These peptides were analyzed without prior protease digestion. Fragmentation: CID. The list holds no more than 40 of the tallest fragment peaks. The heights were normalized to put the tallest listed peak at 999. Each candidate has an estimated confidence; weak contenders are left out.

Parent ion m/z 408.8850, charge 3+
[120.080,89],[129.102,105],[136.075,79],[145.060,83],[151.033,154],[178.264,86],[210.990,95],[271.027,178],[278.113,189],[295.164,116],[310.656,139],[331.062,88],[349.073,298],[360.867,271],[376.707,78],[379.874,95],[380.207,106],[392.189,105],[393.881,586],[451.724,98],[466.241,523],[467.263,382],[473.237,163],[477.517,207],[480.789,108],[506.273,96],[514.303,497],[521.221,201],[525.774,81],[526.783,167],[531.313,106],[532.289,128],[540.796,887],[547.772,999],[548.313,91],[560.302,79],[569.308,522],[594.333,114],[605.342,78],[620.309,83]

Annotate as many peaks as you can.
473.237 -> y3 +YYK; 620.309 -> y4 +F; 310.656 -> y4++; 467.263 -> y7++ +GKK; 540.796 -> y8++ +F; 360.867 -> y8+++; 569.308 -> y9++ +G; 379.874 -> y9+++; 145.060 -> b2 +SG; 605.342 -> b6; 376.707 -> b7++ +F; 129.102 -> y1-H2O; 532.289 -> y8-NH3++; 120.080 -> immonium F; 136.075 -> immonium Y; 380.207 -> y9+++ M+1

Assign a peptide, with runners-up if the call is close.
SGFGKKFYYK
Probability: 99%
Other possibilities: none in contention